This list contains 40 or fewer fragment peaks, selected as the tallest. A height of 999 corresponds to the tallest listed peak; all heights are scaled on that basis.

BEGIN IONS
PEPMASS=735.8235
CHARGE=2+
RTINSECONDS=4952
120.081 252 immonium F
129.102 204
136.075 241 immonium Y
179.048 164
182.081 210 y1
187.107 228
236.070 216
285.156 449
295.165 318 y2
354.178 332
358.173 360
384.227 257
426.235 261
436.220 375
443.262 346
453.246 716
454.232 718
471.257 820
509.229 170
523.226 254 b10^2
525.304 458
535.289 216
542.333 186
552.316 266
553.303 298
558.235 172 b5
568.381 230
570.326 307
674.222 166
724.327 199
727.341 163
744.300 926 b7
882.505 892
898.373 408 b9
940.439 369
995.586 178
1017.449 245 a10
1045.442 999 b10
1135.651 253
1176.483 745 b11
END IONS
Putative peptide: SMTHTGEPGFMLY (high)
PTMs: none
Formula: C65H95N15O20S2
Calculated mass: 1469.6319 Da
Precursor mass error: +0.4 ppm
Explained intensity: 33%
Backbone bonds with an ion: 6 of 12
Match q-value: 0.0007
Protein: Pyruvate dehydrogenase phosphatase regulatory subunit, mitochondrial (PDPR, Q8NCN5)
Residues: 668-680
Organism: Homo sapiens
Measured neutral mass: 1469.632 Da
Stretches of unproven order: S1-T5, G6-E7, P8-G9

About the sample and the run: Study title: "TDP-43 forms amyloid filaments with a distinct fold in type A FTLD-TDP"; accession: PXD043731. The sample under study is from Homo sapiens. Peptides were generated by digestion with chymotrypsin. Mass spectrometer: Orbitrap Eclipse. Fragmentation method: HCD.